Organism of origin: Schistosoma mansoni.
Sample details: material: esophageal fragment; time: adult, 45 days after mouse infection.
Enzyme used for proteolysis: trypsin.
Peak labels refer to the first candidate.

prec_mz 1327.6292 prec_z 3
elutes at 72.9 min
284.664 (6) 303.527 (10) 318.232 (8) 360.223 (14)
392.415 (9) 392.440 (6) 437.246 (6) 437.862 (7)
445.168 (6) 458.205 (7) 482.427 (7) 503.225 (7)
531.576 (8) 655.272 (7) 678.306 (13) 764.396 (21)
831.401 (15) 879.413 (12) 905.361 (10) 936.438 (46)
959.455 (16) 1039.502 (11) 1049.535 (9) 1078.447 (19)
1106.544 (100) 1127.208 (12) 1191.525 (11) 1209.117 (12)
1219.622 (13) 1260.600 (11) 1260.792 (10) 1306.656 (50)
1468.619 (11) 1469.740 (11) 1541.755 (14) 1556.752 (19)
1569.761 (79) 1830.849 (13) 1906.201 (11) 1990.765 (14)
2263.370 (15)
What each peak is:
360.22,y3 +NVK
764.40,y6 +QFE
879.41,y7 +D
936.44,y8 +G
1049.54,y9 +L
1106.54,y10 +G
1219.62,y11 +L
1306.66,y12 +S
1469.74,y13 +Y
1556.75,y14 +S
445.17,b5
1078.45,b10
1191.53,b11 +I
503.23,int. PGGQY
Best candidate: SGNADVYENQIPGGQYTNLQFQSYSLGLGDQFENVK (good, 90%)
Modified residues: none | Theoretical neutral mass: 3979.8501 Da | Matched intensity: 49% | Bond coverage: 13 of 35